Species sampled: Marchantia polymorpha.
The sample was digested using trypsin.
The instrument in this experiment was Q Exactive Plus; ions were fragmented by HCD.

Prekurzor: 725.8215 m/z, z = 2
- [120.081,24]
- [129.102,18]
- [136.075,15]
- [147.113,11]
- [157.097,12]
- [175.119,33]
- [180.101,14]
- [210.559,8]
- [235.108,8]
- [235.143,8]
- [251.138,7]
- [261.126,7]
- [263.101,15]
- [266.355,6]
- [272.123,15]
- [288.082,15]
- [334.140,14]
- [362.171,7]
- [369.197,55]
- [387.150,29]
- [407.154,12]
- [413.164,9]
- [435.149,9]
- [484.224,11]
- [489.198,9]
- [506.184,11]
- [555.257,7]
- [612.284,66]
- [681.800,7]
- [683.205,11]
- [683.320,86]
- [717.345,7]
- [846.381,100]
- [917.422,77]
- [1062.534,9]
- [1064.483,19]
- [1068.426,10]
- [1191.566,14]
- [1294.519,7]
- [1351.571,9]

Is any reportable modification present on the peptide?
Modifications to report: none.

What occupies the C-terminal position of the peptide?
It is arginine (R).

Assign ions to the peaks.
175.119 (y1), 369.197 (y3), 484.224 (y4), 555.257 (y5), 612.284 (y6), 683.320 (y7), 846.381 (y8), 917.422 (y9), 1064.483 (y10), 1351.571 (y13), 157.097 (b2), 272.123 (b3), 387.150 (b4), 129.102 (a2), 235.108 (AY internal), 263.101 (DF internal), 288.082 (GDD internal), 334.140 (DFA internal), 435.149 (GDDF internal), 120.081 (immonium F), 136.075 (immonium Y)

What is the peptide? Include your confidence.
VGDDFAYAGADGHR 0.99